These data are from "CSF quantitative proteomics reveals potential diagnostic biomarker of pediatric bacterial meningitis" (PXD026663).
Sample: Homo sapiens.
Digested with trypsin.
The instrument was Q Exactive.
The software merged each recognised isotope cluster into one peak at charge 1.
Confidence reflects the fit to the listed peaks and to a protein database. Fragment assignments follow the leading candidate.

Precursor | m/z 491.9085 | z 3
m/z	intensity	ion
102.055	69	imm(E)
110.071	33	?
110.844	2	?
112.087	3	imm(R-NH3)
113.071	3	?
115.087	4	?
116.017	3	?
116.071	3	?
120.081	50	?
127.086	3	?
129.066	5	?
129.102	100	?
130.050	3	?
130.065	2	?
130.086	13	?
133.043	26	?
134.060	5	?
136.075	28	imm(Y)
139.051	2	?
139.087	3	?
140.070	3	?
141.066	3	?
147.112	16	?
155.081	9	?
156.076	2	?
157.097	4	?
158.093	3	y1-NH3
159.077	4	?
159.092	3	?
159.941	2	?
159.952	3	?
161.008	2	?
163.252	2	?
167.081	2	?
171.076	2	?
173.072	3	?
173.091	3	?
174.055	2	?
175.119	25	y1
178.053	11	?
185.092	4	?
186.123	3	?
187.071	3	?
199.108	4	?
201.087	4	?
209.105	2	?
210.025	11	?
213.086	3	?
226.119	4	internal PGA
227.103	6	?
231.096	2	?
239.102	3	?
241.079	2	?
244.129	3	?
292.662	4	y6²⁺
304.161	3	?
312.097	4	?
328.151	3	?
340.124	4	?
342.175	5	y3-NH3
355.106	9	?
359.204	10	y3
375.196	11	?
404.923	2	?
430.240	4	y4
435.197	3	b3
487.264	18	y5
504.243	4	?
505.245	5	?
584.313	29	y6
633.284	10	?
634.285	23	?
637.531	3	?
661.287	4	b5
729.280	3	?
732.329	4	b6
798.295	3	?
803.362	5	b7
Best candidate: YRDPEAASPGAPSR
Match probability: 99%
Mass error: +1.9 ppm
Explained intensity: 31%
Cleavages seen: 9 of 13
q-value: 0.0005
From protein: Synaptotagmin-7 (SYT7, O43581)
Residues the ladder does not order: Y1-D3, P4-E5, P12-S13